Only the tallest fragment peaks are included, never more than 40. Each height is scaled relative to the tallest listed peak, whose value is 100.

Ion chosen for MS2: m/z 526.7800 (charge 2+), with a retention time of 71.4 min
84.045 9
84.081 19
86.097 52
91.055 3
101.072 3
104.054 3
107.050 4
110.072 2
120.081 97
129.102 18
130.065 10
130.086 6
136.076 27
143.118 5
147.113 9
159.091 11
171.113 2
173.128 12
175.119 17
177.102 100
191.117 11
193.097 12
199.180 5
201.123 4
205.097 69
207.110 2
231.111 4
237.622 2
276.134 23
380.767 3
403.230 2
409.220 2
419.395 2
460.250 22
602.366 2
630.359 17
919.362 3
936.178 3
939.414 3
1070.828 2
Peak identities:
* 175.119 = y1
* 403.230 = y3
* 460.250 = y4
* 630.359 = y6
* 205.097 = b2
* 276.134 = b3
* 177.102 = a2
* 143.118 = internal GI-CO
* 171.113 = internal GI
* 84.045 = imm E-H2O
* 86.097 = imm L/I
* 120.081 = imm F
Peptide matches:
  GFAFGIGVER (confidence 0.99)
Molecular formula: C49H73N13O13
Monoisotopic mass: 1051.5451 Da
Mass error: +0.3 ppm
Cleavages seen: 6 of 9
Species: Priestia megaterium
Observed mass: 1051.545 Da

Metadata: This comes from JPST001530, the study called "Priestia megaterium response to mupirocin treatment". Source organism: Priestia megaterium NBRC 15308 = ATCC 14581. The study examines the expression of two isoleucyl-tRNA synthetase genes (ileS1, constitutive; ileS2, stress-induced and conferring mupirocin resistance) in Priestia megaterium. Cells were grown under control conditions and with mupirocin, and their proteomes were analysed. The sample: strain: NBRC 15308 (ATCC 14581). For digestion, trypsin was used. The mass spectrometer was Q Exactive.